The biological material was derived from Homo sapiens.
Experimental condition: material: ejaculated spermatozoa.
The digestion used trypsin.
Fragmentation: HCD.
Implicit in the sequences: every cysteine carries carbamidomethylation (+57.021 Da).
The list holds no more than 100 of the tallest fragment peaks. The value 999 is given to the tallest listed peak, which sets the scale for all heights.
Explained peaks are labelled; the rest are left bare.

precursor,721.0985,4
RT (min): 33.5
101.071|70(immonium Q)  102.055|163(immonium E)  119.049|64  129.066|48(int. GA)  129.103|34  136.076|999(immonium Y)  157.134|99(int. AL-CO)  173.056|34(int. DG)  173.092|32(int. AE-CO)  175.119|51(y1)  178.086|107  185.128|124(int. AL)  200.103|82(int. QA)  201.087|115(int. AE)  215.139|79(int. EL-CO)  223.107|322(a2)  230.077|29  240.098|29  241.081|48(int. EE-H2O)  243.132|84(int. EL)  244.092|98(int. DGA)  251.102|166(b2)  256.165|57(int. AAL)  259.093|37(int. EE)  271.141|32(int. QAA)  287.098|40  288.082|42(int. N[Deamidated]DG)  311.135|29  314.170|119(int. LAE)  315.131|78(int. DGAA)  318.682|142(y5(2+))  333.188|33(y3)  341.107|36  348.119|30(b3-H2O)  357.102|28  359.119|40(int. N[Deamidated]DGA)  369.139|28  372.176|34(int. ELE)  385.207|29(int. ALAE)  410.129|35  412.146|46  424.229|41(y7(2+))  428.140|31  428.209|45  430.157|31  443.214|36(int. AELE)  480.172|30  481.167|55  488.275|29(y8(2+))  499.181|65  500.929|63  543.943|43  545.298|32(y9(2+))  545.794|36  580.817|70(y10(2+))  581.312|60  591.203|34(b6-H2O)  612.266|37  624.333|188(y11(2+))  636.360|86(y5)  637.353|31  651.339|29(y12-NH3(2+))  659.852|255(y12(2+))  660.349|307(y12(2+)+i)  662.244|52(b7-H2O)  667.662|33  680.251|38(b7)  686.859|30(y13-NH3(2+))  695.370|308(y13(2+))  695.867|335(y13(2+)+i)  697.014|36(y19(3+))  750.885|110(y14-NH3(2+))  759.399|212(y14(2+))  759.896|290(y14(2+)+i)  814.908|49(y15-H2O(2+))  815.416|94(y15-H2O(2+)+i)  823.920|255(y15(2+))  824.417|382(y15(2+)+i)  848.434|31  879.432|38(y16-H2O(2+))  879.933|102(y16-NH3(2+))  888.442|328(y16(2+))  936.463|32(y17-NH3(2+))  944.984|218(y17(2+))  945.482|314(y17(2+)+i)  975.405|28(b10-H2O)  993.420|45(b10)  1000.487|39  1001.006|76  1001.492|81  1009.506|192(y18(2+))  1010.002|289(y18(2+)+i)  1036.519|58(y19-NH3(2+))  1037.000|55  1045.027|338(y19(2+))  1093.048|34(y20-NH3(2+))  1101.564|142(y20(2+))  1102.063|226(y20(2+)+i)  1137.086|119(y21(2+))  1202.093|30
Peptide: YSN[Deamidated]DGAALAELEEQAASANKPNFRGTR
Probability: 99%
Calculated mass: 2880.3638 Da
Precursor error: +0.4 ppm
Explained intensity: 87%
Bond coverage: 19 of 26
From protein: A-kinase anchor protein 4 (AKAP4, Q5JQC9)
Protein positions: 714-740
Measured neutral mass: 2880.365 Da
Stretches of unproven order: Y1-S2, N3-A6, P21-N22, F23-R24, G25-T26